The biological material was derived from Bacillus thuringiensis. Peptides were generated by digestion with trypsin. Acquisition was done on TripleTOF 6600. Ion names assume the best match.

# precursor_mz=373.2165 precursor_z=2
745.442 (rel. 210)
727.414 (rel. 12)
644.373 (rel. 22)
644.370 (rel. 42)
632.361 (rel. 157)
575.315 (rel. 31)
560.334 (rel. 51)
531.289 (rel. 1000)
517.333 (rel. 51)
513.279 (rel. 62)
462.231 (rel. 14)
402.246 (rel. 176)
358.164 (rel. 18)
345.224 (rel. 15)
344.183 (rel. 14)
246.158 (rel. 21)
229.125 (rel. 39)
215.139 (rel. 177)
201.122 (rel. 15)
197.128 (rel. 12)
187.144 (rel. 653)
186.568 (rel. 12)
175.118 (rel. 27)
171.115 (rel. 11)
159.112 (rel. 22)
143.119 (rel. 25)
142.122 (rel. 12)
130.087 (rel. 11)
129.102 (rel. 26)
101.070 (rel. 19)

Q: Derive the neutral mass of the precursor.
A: Taking the proton mass 1.00728 off the m/z and then multiplying by 2 gives 744.418 Da.

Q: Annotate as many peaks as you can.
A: [(175.118, "y1"), (246.158, "y2"), (345.224, "y3"), (402.246, "y4"), (531.289, "y5"), (644.373, "y6"), (215.139, "b2"), (344.183, "b3"), (513.279, "y5-H2O"), (197.128, "b2-H2O"), (187.144, "a2"), (143.119, "internal VA-CO"), (171.115, "internal VA")]

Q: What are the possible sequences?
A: TIEGVAR
Match probability: 90%

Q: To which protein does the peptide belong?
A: ATP synthase subunit c (atpE, Q6HAX4), residues 30 to 36.

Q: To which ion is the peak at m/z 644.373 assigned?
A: The peak at m/z 644.373 belongs to y6, i.e. the last 6 residues (IEGVAR), charge 1+.

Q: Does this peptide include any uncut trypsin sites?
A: There are none.